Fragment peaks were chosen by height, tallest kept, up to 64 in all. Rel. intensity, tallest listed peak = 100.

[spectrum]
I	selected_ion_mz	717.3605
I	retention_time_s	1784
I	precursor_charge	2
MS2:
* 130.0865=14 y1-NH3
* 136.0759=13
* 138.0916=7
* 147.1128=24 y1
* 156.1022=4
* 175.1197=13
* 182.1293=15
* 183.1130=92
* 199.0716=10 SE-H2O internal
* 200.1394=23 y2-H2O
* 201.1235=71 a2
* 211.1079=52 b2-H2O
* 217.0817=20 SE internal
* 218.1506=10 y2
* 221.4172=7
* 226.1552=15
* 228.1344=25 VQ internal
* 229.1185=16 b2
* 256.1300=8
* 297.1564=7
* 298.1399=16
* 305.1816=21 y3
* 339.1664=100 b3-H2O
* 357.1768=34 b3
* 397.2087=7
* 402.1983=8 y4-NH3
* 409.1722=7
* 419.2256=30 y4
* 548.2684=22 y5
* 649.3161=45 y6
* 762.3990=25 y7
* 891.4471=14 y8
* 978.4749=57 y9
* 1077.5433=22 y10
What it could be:
1) EVQVSEITENSAK | 0.99
Modified residues: none
Molecular formula: C59H100N16O25
Monoisotopic mass: 1432.7046 Da
Mass error: +1.3 ppm
Explained intensity: 75%
Cleavages seen: 11 of 12
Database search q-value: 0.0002
Protein: Collagen alpha-3(VI) chain (COL6A3, A0A5F5PTP6)
Residues: 3090-3102
Observed mass: 1432.706 Da
Order not shown by the fragments: E1-V2

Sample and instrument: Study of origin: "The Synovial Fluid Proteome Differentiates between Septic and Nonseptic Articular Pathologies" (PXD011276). Biological source: Equus caballus. Conditions of this sample: material: synovial fluid; health: healthy; collection: post mortem, abattoir; extract: ProteoMiner low-abundance protein enrichment, on-bead tryptic digest. Protease used: trypsin. MS used: Q Exactive.